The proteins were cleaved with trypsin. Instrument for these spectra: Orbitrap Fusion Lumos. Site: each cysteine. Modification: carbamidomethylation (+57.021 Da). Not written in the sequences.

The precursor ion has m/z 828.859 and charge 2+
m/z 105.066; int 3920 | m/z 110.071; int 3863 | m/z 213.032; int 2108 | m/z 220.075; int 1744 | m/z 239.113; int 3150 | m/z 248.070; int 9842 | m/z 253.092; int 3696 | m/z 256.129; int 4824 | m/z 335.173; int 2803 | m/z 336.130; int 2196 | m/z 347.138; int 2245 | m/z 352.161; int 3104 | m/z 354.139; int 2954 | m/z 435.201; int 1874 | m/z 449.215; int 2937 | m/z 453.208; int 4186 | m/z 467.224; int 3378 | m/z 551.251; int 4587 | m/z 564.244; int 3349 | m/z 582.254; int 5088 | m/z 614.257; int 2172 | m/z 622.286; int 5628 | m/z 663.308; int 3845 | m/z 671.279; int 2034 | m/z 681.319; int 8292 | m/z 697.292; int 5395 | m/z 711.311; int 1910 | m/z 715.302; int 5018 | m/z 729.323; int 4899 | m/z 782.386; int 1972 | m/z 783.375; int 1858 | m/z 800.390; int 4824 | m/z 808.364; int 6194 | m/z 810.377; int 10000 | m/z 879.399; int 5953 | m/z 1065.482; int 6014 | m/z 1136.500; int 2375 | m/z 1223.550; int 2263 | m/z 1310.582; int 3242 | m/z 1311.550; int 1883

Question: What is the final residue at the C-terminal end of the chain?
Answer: Lysine (K)

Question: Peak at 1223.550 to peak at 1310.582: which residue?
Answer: The residue matching the gap of 87.032 is serine (S), residue mass 87.032.

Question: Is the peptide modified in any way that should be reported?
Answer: No.

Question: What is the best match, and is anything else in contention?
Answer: {"SCVSSAWAWASEGMK": "99%"}

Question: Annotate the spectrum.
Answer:
220.075	a(2)
248.070	b(2)
335.173	y(3)
347.138	b(3)
551.251	y(5)
622.286	y(6)
808.364	y(7)
879.399	y(8)
1065.482	y(9)
1223.550	y(11)
1310.582	y(12)

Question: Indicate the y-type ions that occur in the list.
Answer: y3, y5, y6, y7, y8, y9, y11 and y12.